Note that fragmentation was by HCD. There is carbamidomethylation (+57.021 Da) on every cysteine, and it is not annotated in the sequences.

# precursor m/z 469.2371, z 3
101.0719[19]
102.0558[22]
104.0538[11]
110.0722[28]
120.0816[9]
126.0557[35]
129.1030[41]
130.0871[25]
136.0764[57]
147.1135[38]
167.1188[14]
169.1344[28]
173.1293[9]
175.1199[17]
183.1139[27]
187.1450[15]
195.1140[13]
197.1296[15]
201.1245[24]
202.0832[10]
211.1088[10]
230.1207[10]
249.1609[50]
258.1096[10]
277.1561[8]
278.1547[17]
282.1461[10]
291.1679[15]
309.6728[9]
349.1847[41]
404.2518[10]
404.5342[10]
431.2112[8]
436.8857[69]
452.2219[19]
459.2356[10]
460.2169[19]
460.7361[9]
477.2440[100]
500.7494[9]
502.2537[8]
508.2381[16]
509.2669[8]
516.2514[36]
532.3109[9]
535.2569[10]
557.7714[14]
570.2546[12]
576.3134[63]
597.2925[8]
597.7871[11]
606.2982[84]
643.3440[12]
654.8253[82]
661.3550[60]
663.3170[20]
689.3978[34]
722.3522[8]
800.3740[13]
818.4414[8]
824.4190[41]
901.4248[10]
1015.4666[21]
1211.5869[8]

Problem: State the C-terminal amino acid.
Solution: K (lysine).

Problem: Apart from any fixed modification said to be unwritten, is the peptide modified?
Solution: No modifications to list.

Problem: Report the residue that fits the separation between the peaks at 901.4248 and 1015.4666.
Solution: Delta = 114.0418; match: asparagine (N) (residue mass 114.0429).

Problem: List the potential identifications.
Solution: PPPVNTHQEQMK
How sure: near certain, 99%

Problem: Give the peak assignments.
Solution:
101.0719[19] Q immonium
102.0558[22] E immonium
104.0538[11] M immonium
110.0722[28] H immonium
120.0816[9] none
126.0557[35] none
129.1030[41] y1-18
130.0871[25] y1-17
136.0764[57] none
147.1135[38] y1
167.1188[14] a2
169.1344[28] none
173.1293[9] none
175.1199[17] none
183.1139[27] none
187.1450[15] none
195.1140[13] b2
197.1296[15] none
201.1245[24] none
202.0832[10] none
211.1088[10] none
230.1207[10] none
249.1609[50] none
258.1096[10] none
277.1561[8] none
278.1547[17] y2
282.1461[10] none
291.1679[15] none
309.6728[9] none
349.1847[41] none
404.2518[10] none
404.5342[10] y10(3+)
431.2112[8] none
436.8857[69] y11(3+)
452.2219[19] none
459.2356[10] none
460.2169[19] none
460.7361[9] none
477.2440[100] none
500.7494[9] b9(2+)
502.2537[8] none
508.2381[16] y8(2+)
509.2669[8] none
516.2514[36] none
532.3109[9] none
535.2569[10] y4
557.7714[14] y9(2+)
570.2546[12] none
576.3134[63] none
597.2925[8] y10-18(2+)
597.7871[11] y10-17(2+)
606.2982[84] y10(2+)
643.3440[12] none
654.8253[82] y11(2+)
661.3550[60] none
663.3170[20] y5
689.3978[34] none
722.3522[8] none
800.3740[13] y6
818.4414[8] none
824.4190[41] none
901.4248[10] y7
1015.4666[21] y8
1211.5869[8] y10